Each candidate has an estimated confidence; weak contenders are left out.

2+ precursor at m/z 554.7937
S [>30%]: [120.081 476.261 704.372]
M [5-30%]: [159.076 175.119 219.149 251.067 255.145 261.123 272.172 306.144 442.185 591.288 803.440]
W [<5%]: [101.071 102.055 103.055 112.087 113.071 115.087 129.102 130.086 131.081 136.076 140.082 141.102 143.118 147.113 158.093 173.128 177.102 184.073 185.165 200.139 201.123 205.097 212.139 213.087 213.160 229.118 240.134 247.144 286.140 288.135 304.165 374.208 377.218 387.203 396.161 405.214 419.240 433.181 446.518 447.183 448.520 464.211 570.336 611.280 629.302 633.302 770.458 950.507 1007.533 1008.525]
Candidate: TGFVLDGFPR
Est. probability: 0.99
Calculated mass: 1107.5713 Da
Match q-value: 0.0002
Precursor neutral mass: 1107.573 Da
What each peak is:
112.087  imm. R-17
120.081  imm. F
131.081  a2
158.093  y1-17
159.076  b2
175.119  y1
177.102  internal GF-28
185.165  internal VL-28
201.123  internal LD-28
205.097  internal GF
213.160  internal VL
219.149  internal FV-28
229.118  internal LD
247.144  internal FV
255.145  y2-17
272.172  y2
286.140  internal LDG
288.135  b3-18
304.165  internal GFV
306.144  b3
377.218  a4
387.203  b4-18
405.214  b4
419.240  y3
476.261  y4
591.288  y5
704.372  y6
803.440  y7
950.507  y8
1007.533  y9

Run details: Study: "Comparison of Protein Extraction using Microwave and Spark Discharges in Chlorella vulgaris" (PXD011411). The sample under study is from Chlorella vulgaris. The sample: material: whole cells; treatment: spark discharge; extract: pellet; time: directly processed. Digested with trypsin. Acquired on Q Exactive with HCD.